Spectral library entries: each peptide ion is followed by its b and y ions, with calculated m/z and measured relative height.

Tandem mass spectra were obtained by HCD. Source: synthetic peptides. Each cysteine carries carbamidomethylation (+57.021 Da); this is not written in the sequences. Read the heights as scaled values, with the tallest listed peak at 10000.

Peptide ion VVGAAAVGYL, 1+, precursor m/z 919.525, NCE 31
132.102|100 y1
199.144|700 b2
256.166|1100 b3
295.165|1000 y2
327.203|1600 b4
352.187|700 y3
398.240|4199 b5
451.255|1100 y4
469.277|10000 b6
522.292|300 y5
568.345|1100 b7
625.367|800 b8
788.430|300 b9

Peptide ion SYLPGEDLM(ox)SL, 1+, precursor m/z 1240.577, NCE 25
366.169|200 y3
479.253|100 y4
594.280|100 y5
647.304|300 b6
762.330|200 b7
875.415|700 b8
877.397|10000 y8
990.481|1801 y9
1022.450|800 b9
1109.482|400 b10

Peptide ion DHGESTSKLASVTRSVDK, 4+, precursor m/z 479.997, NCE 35
147.113|10000 y1
253.093|9702 b2
262.140|1600 y2
310.115|1000 b3
359.208|200 y10³⁺
361.208|200 y3
401.907|600 y11³⁺
402.732|500 y7²⁺
430.917|700 y12³⁺
439.157|1899 b4
446.248|3899 y8²⁺
448.240|300 y4
478.228|800 b9²⁺
481.767|7700 y9²⁺
493.611|1200 y14³⁺
513.746|400 b10²⁺
526.189|800 b5
538.309|6201 y10²⁺
552.616|600 b16³⁺
555.632|3301 y16³⁺
590.959|1200 b17³⁺
602.356|1600 y11²⁺
627.237|900 b6
645.872|1400 y12²⁺
696.396|700 y13²⁺
705.389|1500 y6
714.269|700 b7
739.912|1100 y14²⁺
804.457|600 y7
842.364|500 b8
891.489|1300 y8
962.527|1100 y9

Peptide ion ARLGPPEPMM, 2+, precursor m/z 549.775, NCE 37
150.058|1700 y1
228.146|400 b2
248.156|1700 b5²⁺
281.099|1500 y2
296.682|1801 b6²⁺
341.230|300 b3
361.203|300 b7²⁺
378.152|2200 y3
398.251|1400 b4
409.730|400 b8²⁺
495.304|900 b5
592.357|600 b6
701.300|200 y6
721.399|10000 b7
818.452|200 b8
949.492|700 b9

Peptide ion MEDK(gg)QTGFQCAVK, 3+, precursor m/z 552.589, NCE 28
147.113|2600 y1
246.181|1000 y2
261.090|3999 b2
303.157|400 y5²⁺
309.631|400 b4²⁺
317.218|1000 y3
373.661|800 b5²⁺
376.117|1000 b3
376.692|1100 y6²⁺
405.202|500 y7²⁺
424.184|1200 b6²⁺
452.695|300 b7²⁺
455.726|1300 y8²⁺
477.249|3401 y4
526.229|600 b8²⁺
590.259|200 b9²⁺
605.308|5601 y5
618.255|900 b4
640.824|1700 y10²⁺
698.338|4399 y11²⁺
746.314|1700 b5
752.376|5000 y6
755.327|300 b12²⁺
762.859|3401 y12²⁺
809.397|10000 y7
847.361|400 b6
904.383|700 b7
910.445|6499 y8
1038.504|1300 y9
1051.451|200 b8

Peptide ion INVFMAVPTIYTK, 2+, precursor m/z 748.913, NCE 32
147.113|300 y1
228.134|10000 b2
248.160|500 y2
327.203|3301 b3
411.224|1500 y3
474.271|400 b4
512.281|100 y9²⁺
524.308|600 y4
605.312|200 b5
625.356|200 y5
676.349|300 b6
722.408|7202 y6
821.477|1801 y7
892.514|2700 y8
1023.554|2800 y9
1170.623|2800 y10
1269.691|700 y11
1383.734|100 y12

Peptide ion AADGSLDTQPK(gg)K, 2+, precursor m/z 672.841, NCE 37
143.081|1400 b2
147.113|500 y1
258.108|600 b3
315.130|200 b4
389.251|1000 y2
402.162|300 b5
486.303|10000 y3
614.362|200 y4
630.273|100 b7
715.410|1200 y5
830.437|2100 y6
943.521|900 y7
1030.553|500 y8
1087.574|500 y9
1202.601|400 y10